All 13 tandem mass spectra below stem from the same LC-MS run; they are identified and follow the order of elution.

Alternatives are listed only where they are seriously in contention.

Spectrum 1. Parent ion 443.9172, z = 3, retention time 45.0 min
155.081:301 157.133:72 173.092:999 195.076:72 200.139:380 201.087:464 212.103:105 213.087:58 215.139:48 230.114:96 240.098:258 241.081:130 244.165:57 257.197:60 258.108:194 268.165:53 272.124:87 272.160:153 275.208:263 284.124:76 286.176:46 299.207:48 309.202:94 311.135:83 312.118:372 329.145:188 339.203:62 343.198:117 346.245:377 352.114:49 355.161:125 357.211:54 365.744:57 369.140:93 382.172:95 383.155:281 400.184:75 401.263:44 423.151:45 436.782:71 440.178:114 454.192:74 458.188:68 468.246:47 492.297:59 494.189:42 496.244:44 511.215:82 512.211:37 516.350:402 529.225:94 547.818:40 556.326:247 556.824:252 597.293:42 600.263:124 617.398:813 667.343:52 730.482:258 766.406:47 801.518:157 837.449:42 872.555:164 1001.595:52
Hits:
1. AEQEAAITAVAKK, probability 99%
Theoretical neutral mass: 1328.7300 Da
Bonds covered: 9 of 12
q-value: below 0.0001
Protein match: ATP synthase subunit delta (atpH, Q5LNN8)
Location: 61-73
Taxon: Ruegeria pomeroyi
Fragment matches:
* 173.092 = a2
* 200.139 = internal AK
* 201.087 = b2
* 215.139 = internal IT
* 230.114 = internal EQ-CO
* 240.098 = internal EQ-H2O
* 257.197 = y2-H2O
* 258.108 = internal EQ
* 268.165 = internal AIT-H2O
* 272.124 = internal EAA
* 272.160 = internal TAV
* 275.208 = y2
* 286.176 = internal AIT
* 299.207 = internal VAK
* 309.202 = y6++
* 311.135 = b3-H2O
* 312.118 = b3-NH3
* 329.145 = b3
* 343.198 = internal TAVA
* 346.245 = y3
* 357.211 = internal AAIT
* 365.744 = y7++
* 400.184 = internal QEAA
* 401.263 = y8++
* 436.782 = y9++
* 440.178 = b4-H2O
* 458.188 = b4
* 492.297 = y10-H2O++
* 511.215 = b5-H2O
* 516.350 = y5
* 529.225 = b5
* 556.326 = y11-H2O++
* 556.824 = y11-NH3++
* 600.263 = b6
* 617.398 = y6
* 730.482 = y7
* 801.518 = y8
* 872.555 = y9
* 1001.595 = y10

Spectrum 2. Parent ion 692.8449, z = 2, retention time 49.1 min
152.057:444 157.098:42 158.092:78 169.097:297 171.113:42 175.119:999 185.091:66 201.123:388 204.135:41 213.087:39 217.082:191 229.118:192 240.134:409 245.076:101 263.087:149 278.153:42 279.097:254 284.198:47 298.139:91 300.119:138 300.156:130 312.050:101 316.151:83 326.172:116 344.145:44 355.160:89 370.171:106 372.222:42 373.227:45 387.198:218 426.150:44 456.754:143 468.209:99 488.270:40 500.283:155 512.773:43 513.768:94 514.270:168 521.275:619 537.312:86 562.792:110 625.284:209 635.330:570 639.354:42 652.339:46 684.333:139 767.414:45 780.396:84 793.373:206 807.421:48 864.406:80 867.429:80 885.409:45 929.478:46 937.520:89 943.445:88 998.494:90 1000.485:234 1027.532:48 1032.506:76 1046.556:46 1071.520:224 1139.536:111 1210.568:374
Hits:
1. DLDEQQRLPDR, probability 99%
Theoretical neutral mass: 1383.6743 Da
Bonds covered: 7 of 10
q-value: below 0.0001
Protein match: Non-ribosomal peptide synthase (SPO0849, Q5LV53)
Location: 996-1006
Taxon: Ruegeria pomeroyi
Fragment matches:
* 158.092 = y1-NH3
* 175.119 = y1
* 185.091 = internal PD-CO
* 201.123 = a2
* 213.087 = internal PD
* 217.082 = internal DE-CO
* 229.118 = b2
* 245.076 = internal DE
* 316.151 = a3
* 326.172 = internal LPD
* 344.145 = b3
* 370.171 = y3-NH3
* 387.198 = y3
* 456.754 = y7++
* 500.283 = y4
* 521.275 = y8++
* 635.330 = y10++
* 639.354 = y5-NH3
* 684.333 = precursor-NH3++
* 767.414 = y6-NH3
* 885.409 = b7
* 998.494 = b8
* 1139.536 = y9-NH3
* 1210.568 = b10

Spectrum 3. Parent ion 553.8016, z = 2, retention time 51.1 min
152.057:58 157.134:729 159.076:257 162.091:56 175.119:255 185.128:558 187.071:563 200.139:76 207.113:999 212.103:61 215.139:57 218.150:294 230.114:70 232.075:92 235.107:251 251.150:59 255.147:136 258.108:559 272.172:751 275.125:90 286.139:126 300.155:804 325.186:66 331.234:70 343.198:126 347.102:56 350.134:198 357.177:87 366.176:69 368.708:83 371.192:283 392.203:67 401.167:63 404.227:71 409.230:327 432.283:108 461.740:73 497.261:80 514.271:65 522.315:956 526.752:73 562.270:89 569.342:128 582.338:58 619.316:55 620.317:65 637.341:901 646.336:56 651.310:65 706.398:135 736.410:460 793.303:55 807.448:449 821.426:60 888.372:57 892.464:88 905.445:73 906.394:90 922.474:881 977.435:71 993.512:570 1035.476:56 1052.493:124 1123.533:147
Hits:
1. IADAVDLHPR, probability 99%
Theoretical neutral mass: 1105.5880 Da
Bonds covered: 9 of 9
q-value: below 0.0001
Protein match: Uncharacterized protein (SPO2723, Q5LPX3)
Location: 480-489
Taxon: Ruegeria pomeroyi
Fragment matches:
* 157.134 = a2
* 159.076 = internal AD-CO
* 175.119 = y1
* 185.128 = b2
* 187.071 = internal AD
* 251.150 = internal LH
* 255.147 = y2-NH3
* 258.108 = internal ADA
* 272.172 = y2
* 286.139 = internal DAV
* 300.155 = b3
* 343.198 = a4
* 357.177 = internal ADAV
* 366.176 = internal DLH
* 368.708 = y6++
* 371.192 = b4
* 392.203 = y3-NH3
* 401.167 = internal DAVD
* 404.227 = y7++
* 409.230 = y3
* 461.740 = y8++
* 497.261 = y9++
* 522.315 = y4
* 620.317 = y5-NH3
* 637.341 = y5
* 736.410 = y6
* 807.448 = y7
* 905.445 = y8-NH3
* 922.474 = y8
* 993.512 = y9
Apparently also in the isolation window: YADALAC(+57.02)ADHHTIAK [z=3] - y2 218.150, b2 235.107, y3 331.234, b3 350.134, y4 432.283, y5 569.342, y6 706.398, y7 821.426, y8 892.464, y9 1052.493, y10 1123.533

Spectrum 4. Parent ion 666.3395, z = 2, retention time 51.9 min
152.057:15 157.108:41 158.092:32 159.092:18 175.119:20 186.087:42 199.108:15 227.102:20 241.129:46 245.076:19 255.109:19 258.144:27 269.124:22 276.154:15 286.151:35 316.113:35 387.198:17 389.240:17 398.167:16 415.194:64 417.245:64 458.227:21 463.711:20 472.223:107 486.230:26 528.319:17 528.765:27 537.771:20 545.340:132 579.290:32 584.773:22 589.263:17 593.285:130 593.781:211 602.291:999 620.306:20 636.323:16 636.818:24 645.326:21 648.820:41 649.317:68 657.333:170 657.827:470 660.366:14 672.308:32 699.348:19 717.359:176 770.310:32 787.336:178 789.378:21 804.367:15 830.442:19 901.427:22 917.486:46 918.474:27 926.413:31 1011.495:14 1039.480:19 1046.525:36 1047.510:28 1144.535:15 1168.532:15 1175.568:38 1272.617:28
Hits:
1. REEAWDRLEK, probability 99%
Theoretical neutral mass: 1330.6630 Da
Bonds covered: 9 of 9
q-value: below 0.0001
Protein match: 30S ribosomal protein S1 (rpsA, Q5LVA0)
Location: 95-104
Taxon: Ruegeria pomeroyi
Fragment matches:
* 159.092 = Imm-W
* 258.144 = y2-H2O
* 269.124 = b2-NH3
* 276.154 = y2
* 286.151 = b2
* 387.198 = a3
* 389.240 = y3
* 398.167 = b3-NH3
* 415.194 = b3
* 463.711 = b7-NH3++
* 472.223 = b7++
* 486.230 = b4
* 528.319 = y4-NH3
* 528.765 = b8++
* 545.340 = y4
* 584.773 = b9-NH3++
* 593.285 = b9++
* 657.333 = precursor-H2O++
* 657.827 = precursor-NH3++
* 660.366 = y5
* 672.308 = b5
* 770.310 = b6-NH3
* 787.336 = b6
* 917.486 = y7
* 926.413 = b7-NH3
* 1046.525 = y8
* 1168.532 = b9-NH3
* 1175.568 = y9

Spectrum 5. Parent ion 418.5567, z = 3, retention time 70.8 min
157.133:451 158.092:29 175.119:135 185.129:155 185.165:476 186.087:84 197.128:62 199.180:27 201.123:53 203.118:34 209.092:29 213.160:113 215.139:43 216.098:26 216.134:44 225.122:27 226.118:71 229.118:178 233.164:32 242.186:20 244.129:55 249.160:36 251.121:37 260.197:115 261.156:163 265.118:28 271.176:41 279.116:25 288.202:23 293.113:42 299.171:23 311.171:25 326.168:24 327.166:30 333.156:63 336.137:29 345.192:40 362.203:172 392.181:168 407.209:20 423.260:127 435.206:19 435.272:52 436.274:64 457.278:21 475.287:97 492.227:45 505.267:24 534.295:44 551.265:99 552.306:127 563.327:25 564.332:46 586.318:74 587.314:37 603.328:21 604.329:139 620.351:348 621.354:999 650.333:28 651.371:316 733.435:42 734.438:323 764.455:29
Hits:
1. SKFMGVELTNK, probability 99%
Theoretical neutral mass: 1252.6486 Da
Bonds covered: 6 of 10
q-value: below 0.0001
Protein match: D-3-phosphoglycerate dehydrogenase (serA, Q5LN57)
Location: 134-144
Taxon: Ruegeria pomeroyi
Fragment matches:
* 216.134 = b2
* 244.129 = y2-NH3
* 261.156 = y2
* 345.192 = b3-H2O
* 362.203 = y3
* 457.278 = y4-H2O
* 475.287 = y4
* 551.265 = b5
* 586.318 = y5-H2O
* 604.329 = y5
* 650.333 = b6
Apparently also in the isolation window: ALVEYLK [z=2] - b2 185.129, y2 260.197, y3 423.260, y4 552.306, y5 651.371, y6 764.455

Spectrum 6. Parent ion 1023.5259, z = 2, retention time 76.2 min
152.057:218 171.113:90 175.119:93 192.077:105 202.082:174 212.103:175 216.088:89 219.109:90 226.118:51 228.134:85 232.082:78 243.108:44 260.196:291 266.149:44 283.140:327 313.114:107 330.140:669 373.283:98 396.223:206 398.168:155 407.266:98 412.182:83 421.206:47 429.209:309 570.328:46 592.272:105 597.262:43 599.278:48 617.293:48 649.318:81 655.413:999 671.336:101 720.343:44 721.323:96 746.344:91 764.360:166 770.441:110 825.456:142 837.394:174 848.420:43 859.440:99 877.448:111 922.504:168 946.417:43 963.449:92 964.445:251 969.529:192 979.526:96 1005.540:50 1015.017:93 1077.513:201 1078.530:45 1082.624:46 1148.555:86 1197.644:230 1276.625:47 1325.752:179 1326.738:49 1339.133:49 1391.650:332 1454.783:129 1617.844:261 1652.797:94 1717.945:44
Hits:
1. SNQVYEKDIAQDPNAILK, probability 99%
Theoretical neutral mass: 2045.0429 Da
Bonds covered: 13 of 17
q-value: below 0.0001
Protein match: Methyltransferase-like protein (SPO3260, Q5LNE5)
Location: 141-158
Taxon: Ruegeria pomeroyi
Fragment matches:
* 202.082 = b2
* 212.103 = internal PN
* 228.134 = internal QV
* 243.108 = internal NQ
* 260.196 = y2
* 283.140 = internal PNA
* 313.114 = b3-NH3
* 330.140 = b3
* 373.283 = y3
* 396.223 = internal PNAI
* 398.168 = internal DPNA
* 412.182 = b4-NH3
* 421.206 = internal YEK
* 429.209 = b4
* 592.272 = b5
* 655.413 = y6
* 721.323 = b6
* 770.441 = y7
* 837.394 = b15++
* 946.417 = b8-H2O
* 964.445 = b8
* 969.529 = y9
* 1015.017 = precursor-NH3++
* 1077.513 = b9
* 1082.624 = y10
* 1148.555 = b10
* 1197.644 = y11
* 1276.625 = b11
* 1325.752 = y12
* 1391.650 = b12
* 1454.783 = y13
* 1617.844 = y14

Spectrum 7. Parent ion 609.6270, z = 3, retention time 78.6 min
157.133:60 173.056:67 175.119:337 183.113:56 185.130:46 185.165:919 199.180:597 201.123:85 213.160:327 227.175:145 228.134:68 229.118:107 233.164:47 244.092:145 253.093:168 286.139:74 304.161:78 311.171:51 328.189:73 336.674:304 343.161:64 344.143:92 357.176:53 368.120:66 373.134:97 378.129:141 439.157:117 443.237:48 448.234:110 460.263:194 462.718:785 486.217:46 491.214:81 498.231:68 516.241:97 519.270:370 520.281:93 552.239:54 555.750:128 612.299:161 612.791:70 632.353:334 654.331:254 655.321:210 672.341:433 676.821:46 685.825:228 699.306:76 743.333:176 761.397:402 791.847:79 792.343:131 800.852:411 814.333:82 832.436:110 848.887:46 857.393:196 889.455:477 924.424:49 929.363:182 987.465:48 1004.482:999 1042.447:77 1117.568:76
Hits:
1. ILDDFIADHDPDRER, probability 99%
Theoretical neutral mass: 1825.8595 Da
Bonds covered: 10 of 14
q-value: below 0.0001
Protein match: Acetyltransferase, GNAT family (SPO1767, Q5LSK0)
Location: 42-56
Taxon: Ruegeria pomeroyi
Fragment matches:
* 157.133 = internal IA-CO
* 175.119 = y1
* 185.130 = internal IA
* 199.180 = a2
* 201.123 = internal LD-CO
* 227.175 = b2
* 229.118 = internal LD
* 253.093 = internal DH
* 304.161 = y2
* 336.674 = y5++
* 344.143 = internal LDD
* 368.120 = internal DHD
* 378.129 = internal DDF
* 439.157 = internal ADHD
* 443.237 = y3-NH3
* 460.263 = y3
* 462.718 = y7++
* 491.214 = internal LDDF
* 498.231 = internal PDRE
* 555.750 = y9++
* 654.331 = y5-H2O
* 655.321 = y5-NH3
* 672.341 = y5
* 676.821 = y11-H2O++
* 685.825 = y11++
* 743.333 = y12++
* 791.847 = y13-H2O++
* 792.343 = y13-NH3++
* 800.852 = y13++
* 848.887 = y14-NH3++
* 857.393 = y14++
* 924.424 = y7
Apparently also in the isolation window: VLDGAEIAC(+57.02)IR [z=2] - b2 213.160, b3 328.189, y3 448.234, y4 519.270, y5 632.353, y6 761.397, y7 832.436, y8 889.455, y9 1004.482, y10 1117.568

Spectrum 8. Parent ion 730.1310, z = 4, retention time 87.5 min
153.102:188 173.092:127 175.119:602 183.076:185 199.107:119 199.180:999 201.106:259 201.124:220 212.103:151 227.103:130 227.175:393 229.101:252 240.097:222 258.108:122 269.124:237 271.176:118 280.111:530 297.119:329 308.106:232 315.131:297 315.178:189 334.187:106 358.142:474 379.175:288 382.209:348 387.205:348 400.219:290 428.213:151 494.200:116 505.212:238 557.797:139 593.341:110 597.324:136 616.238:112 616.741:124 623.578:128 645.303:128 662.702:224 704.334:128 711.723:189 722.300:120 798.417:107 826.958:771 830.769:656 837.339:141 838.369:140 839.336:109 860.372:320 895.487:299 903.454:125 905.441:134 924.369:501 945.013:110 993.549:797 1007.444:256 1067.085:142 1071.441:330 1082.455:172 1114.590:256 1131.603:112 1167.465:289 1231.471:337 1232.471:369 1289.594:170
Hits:
1. EAGGIPMEFPVHPIQETGKRPTAALDR, probability 90%
Theoretical neutral mass: 2916.4916 Da
Bonds covered: 12 of 26
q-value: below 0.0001
Protein match: Dihydroxy-acid dehydratase, putative (SPO2410, Q5LQS8)
Location: 78-104
Taxon: Ruegeria pomeroyi
Fragment matches:
* 173.092 = a2
* 175.119 = y1
* 183.076 = b2-H2O
* 240.097 = b3-H2O
* 258.108 = b3
* 297.119 = b4-H2O
* 315.131 = b4
* 334.187 = internal PVH
* 358.142 = internal PME
* 400.219 = a5
* 428.213 = b5
* 505.212 = internal PMEF
* 593.341 = y11++
* 597.324 = y16+++
* 662.702 = y18+++
* 711.723 = y19+++
* 798.417 = y21+++
* 826.958 = y15++
* 830.769 = y22+++
* 895.487 = y16++
* 945.013 = y17++
* 993.549 = y18++
* 1067.085 = y19++
* 1131.603 = y20++

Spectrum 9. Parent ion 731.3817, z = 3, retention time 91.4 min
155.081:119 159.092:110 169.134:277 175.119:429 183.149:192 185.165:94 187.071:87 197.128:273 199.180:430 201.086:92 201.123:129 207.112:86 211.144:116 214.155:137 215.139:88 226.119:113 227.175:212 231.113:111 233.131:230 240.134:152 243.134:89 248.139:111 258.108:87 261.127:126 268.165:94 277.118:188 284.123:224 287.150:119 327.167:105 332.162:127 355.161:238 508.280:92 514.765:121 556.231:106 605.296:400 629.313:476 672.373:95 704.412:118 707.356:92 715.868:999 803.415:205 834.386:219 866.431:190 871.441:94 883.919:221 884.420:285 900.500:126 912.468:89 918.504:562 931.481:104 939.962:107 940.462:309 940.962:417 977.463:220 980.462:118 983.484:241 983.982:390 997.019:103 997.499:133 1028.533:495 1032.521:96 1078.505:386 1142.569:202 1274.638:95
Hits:
1. ILSFSVDPVTGYQPYHGRR, probability 90%
Theoretical neutral mass: 2191.1174 Da
Bonds covered: 5 of 18
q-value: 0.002
Protein match: Succinate--CoA ligase [ADP-forming] subunit beta (sucC, Q5LXC4)
Location: 154-172
Taxon: Ruegeria pomeroyi
Fragment matches:
* 175.119 = y1
* 199.180 = a2
* 227.175 = b2
* 707.356 = y12-NH3++
* 715.868 = y12++
* 866.431 = y15++
* 939.962 = y16++
* 983.484 = y17++
* 983.982 = y17++ isotope

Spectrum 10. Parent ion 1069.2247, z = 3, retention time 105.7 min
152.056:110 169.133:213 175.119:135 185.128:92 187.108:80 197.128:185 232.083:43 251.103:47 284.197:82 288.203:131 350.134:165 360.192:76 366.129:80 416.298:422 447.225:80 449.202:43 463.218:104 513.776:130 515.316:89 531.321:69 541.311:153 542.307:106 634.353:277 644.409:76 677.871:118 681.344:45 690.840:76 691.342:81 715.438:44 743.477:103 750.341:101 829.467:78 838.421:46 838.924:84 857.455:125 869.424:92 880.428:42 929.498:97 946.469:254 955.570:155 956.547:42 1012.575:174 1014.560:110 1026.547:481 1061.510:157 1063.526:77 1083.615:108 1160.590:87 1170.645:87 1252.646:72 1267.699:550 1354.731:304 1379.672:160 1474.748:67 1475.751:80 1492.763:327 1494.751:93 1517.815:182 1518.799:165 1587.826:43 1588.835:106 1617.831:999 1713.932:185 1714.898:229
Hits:
1. KTATLSLNGQSYDLPVYSPSAGPDVIDIRK, probability 99%
Theoretical neutral mass: 3204.6667 Da
Bonds covered: 18 of 29
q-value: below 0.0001
Protein match: Citrate synthase (gltA, Q5LRH1)
Location: 6-35
Taxon: Ruegeria pomeroyi
Fragment matches:
* 169.133 = internal PV-CO
* 197.128 = internal PV
* 251.103 = internal SY
* 360.192 = internal PVY
* 366.129 = internal SYD
* 416.298 = y3
* 447.225 = internal PVYS
* 515.316 = b5
* 531.321 = y4
* 542.307 = y10++
* 634.353 = y12++
* 644.409 = y5
* 677.871 = y13++
* 681.344 = b13-H2O++
* 715.438 = b7
* 743.477 = y6
* 829.467 = b8
* 857.455 = y16++
* 955.570 = y8
* 1012.575 = y9
* 1014.560 = b10
* 1083.615 = y10
* 1160.590 = y21++
* 1170.645 = y11
* 1267.699 = y12
* 1354.731 = y13
* 1379.672 = b13
* 1474.748 = b14-H2O
* 1475.751 = b14-NH3
* 1492.763 = b14
* 1517.815 = y14
* 1713.932 = y16

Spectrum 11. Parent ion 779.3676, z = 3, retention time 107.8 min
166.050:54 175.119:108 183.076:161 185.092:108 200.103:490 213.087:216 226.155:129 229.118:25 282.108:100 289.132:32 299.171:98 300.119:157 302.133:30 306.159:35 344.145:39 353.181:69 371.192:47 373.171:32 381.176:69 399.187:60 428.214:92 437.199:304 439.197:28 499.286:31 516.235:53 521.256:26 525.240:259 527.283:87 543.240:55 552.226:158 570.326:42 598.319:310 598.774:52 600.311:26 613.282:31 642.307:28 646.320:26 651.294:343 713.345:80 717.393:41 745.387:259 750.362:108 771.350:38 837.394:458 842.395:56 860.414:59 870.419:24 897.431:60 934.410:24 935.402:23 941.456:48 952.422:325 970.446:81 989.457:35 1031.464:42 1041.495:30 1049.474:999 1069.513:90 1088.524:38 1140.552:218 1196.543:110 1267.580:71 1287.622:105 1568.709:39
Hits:
1. AQVEDPKSDVAFPDSVVDMMR, probability 99%
Theoretical neutral mass: 2335.0824 Da
Bonds covered: 17 of 20
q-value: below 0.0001
Protein match: Pyruvate carboxylase (pyc, Q5LU87)
Location: 895-915
Taxon: Ruegeria pomeroyi
Fragment matches:
* 175.119 = y1
* 183.076 = b2-NH3
* 185.092 = internal DP-CO
* 200.103 = b2
* 213.087 = internal DP
* 226.155 = internal PK
* 229.118 = internal VE
* 282.108 = internal PDS-H2O
* 289.132 = y2-NH3
* 299.171 = b3
* 300.119 = internal PDS
* 302.133 = internal SDV
* 306.159 = y2
* 344.145 = internal VED
* 373.171 = internal SDVA
* 399.187 = internal PDSV
* 428.214 = b4
* 437.199 = y3
* 516.235 = y9-H2O++
* 525.240 = y9++
* 527.283 = internal PKSDV
* 543.240 = b5
* 552.226 = y4
* 598.319 = internal PKSDVA
* 598.774 = y10++
* 613.282 = internal PDSVVD
* 651.294 = y5
* 750.362 = y6
* 837.394 = y7
* 897.431 = y16++
* 934.410 = y8-H2O
* 935.402 = y8-NH3
* 952.422 = y8
* 970.446 = b9
* 1031.464 = y9-H2O
* 1049.474 = y9
* 1069.513 = b10
* 1140.552 = b11
* 1196.543 = y10
* 1267.580 = y11
* 1287.622 = b12
* 1568.709 = y14

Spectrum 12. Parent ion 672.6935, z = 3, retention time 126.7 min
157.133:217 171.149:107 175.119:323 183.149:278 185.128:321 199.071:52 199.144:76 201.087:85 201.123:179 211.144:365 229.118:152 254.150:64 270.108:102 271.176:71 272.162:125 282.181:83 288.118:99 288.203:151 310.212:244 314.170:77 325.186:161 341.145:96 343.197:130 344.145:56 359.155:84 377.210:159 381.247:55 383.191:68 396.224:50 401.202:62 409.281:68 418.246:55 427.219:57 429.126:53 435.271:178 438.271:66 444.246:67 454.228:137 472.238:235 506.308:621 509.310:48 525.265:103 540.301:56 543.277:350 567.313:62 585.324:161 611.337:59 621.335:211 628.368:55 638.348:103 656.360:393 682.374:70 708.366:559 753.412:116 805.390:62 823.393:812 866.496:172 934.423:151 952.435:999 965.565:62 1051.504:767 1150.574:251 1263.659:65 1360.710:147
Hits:
1. IAESALAPLVVEDSDAFLR, probability 99%
Theoretical neutral mass: 2015.0575 Da
Bonds covered: 17 of 18
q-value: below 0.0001
Protein match: Aldehyde dehydrogenase, putative (SPO2608, Q5LQ87)
Location: 98-116
Taxon: Ruegeria pomeroyi
Fragment matches:
* 157.133 = a2
* 171.149 = internal VV-CO
* 175.119 = y1
* 183.149 = internal PL-CO
* 185.128 = b2
* 199.144 = internal VV
* 201.087 = internal AE
* 201.123 = internal VE-CO
* 211.144 = internal PL
* 229.118 = internal VE
* 254.150 = internal SAL-H2O
* 270.108 = internal AES-H2O
* 271.176 = y2-NH3
* 272.162 = internal SAL
* 282.181 = internal LAP
* 288.118 = internal AES
* 288.203 = y2
* 310.212 = internal PLV
* 314.170 = b3
* 343.197 = internal SALA
* 344.145 = internal VED
* 359.155 = internal AESA
* 381.247 = internal APLV
* 383.191 = b4-H2O
* 401.202 = b4
* 409.281 = internal PLVV
* 418.246 = y3-NH3
* 435.271 = y3
* 444.246 = a5
* 454.228 = b5-H2O
* 472.238 = b5
* 506.308 = y4
* 567.313 = b6-H2O
* 585.324 = b6
* 621.335 = y5
* 628.368 = a7
* 638.348 = b7-H2O
* 656.360 = b7
* 708.366 = y6
* 753.412 = b8
* 805.390 = y7-H2O
* 823.393 = y7
* 866.496 = b9
* 934.423 = y8-H2O
* 952.435 = y8
* 965.565 = b10
* 1051.504 = y9
* 1150.574 = y10
* 1263.659 = y11
* 1360.710 = y12

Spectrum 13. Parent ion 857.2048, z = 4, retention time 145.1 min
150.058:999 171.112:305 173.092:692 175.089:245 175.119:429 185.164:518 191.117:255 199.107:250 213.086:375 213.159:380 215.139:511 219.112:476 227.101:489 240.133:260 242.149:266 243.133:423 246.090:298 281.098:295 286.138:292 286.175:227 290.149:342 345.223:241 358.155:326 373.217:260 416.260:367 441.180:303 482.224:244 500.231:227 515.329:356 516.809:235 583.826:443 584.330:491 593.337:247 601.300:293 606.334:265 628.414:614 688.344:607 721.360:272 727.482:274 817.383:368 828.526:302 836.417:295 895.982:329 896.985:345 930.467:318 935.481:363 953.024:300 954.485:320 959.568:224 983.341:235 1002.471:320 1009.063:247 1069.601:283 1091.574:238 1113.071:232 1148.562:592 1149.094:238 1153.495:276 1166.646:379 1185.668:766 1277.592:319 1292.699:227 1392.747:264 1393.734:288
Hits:
1. ELSTSPEEMLVDRAQLLGLSAPEMTVLVAGLR, probability 90%
Theoretical neutral mass: 3424.7946 Da
Bonds covered: 10 of 31
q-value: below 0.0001
Protein match: Catalase-peroxidase (katG, Q5LLG6)
Location: 593-624
Taxon: Ruegeria pomeroyi
Fragment matches:
* 175.119 = y1
* 215.139 = a2
* 242.149 = internal AGL
* 243.133 = b2
* 286.138 = internal TSP
* 345.223 = y3
* 416.260 = y4
* 500.231 = b5-H2O
* 515.329 = y5
* 584.330 = y11-H2O++
* 593.337 = y11++
* 628.414 = y6
* 727.482 = y7
* 828.526 = y8
* 959.568 = y9
* 1185.668 = y11

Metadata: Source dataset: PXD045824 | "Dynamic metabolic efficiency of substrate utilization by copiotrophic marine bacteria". Species listed for the study: Alteromonas macleodii and Ruegeria pomeroyi DSS-3. Peptides were generated by digestion with trypsin. The experiment used Orbitrap Fusion as its mass spectrometer.